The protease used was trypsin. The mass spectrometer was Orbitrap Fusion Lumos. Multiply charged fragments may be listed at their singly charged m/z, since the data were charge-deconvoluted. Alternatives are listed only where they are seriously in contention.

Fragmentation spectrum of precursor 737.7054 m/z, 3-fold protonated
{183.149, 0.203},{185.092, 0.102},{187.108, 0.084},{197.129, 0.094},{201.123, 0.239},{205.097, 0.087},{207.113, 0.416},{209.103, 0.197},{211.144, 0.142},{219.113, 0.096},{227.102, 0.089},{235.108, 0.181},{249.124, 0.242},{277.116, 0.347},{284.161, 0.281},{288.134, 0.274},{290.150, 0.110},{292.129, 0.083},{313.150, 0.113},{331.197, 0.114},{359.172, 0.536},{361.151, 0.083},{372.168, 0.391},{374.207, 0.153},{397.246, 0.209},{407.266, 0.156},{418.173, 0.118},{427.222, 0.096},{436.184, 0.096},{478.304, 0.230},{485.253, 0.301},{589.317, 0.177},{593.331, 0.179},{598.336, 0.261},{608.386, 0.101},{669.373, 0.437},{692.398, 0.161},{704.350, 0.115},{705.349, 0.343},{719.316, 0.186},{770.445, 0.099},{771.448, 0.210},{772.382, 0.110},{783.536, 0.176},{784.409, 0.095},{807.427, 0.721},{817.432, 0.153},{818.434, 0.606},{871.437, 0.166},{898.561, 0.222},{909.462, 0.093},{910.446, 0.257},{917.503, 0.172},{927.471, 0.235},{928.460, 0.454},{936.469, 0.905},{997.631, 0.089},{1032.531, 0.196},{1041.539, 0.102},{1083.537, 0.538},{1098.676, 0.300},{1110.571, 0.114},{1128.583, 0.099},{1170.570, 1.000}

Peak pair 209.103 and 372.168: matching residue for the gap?
The two peaks differ by 163.065; this matches tyrosine (Y), residue mass 163.063.

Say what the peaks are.
407.266 y3 | 478.304 y4 | 593.331 y5 | 692.398 y6 | 807.427 y7 | 936.469 y8 | 1083.537 y9 | 1170.570 y10 | 209.103 b2 | 372.168 b3 | 485.253 b4 | 598.336 b5 | 669.373 b6 | 871.437 b8 | 928.460 b9 | 1041.539 b10 | 705.349 y13-H2O(2+) | 910.446 b9-H2O | 201.123 LS internal | 207.113 SF-CO internal | 219.113 AF internal | 235.108 SF internal

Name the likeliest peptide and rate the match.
{"AHYLLAN(deam)SGLSFEDVDAFIK": "98%"}